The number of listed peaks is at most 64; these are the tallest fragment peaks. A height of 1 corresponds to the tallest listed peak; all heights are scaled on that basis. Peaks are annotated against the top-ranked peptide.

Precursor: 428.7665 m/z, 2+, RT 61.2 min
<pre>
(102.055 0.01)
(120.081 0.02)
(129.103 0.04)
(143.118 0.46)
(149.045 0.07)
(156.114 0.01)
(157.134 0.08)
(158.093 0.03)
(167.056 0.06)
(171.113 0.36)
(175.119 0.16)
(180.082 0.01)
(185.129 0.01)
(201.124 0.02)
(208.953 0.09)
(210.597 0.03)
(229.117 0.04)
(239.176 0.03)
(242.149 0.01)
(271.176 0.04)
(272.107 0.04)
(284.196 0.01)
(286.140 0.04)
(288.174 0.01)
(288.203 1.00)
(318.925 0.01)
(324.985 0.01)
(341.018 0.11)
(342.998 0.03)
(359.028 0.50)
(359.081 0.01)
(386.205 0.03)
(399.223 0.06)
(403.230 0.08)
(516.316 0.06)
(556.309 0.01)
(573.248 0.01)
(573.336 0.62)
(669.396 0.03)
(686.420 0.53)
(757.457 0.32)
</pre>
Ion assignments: y1 = 175.119, y2 = 288.203, y3 = 403.230, y4 = 516.316, y5 = 573.336, y6 = 686.420, y7 = 757.457, b2 = 171.113, b3 = 284.196, y1-NH3 = 158.093, y2-NH3 = 271.176, y3-NH3 = 386.205, y5-NH3 = 556.309, y6-NH3 = 669.396, a2 = 143.118, AL-CO internal = 157.134, AL internal = 185.129, ID-CO internal = 201.124, ID internal = 229.117, ALG internal = 242.149, GID internal = 286.140, LGID internal = 399.223
Leading candidate: VALGIDIR
How sure: high, 99%
Theoretical neutral mass: 855.5178 Da; Precursor error: +0.8 ppm; Intensity explained: 78%; Protein's organism: Clostridioides difficile; Measured neutral mass: 855.518 Da; Order taken from the database: none

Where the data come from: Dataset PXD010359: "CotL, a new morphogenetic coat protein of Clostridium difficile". Sample source (organism): Clostridioides difficile 630. The study characterises CotL, a spore coat protein of Clostridioides difficile needed for assembly of the spore coat and exosporium. Shotgun proteomics of purified spores was used to identify spore proteins. Only one run, from strain 630 spores, is deposited here. Experimental condition: strain: 630; material: spores; extract: total spore proteins, urea 8 M. The peptides result from digestion with trypsin. Tandem mass spectra were obtained on Q Exactive HF by means of HCD fragmentation.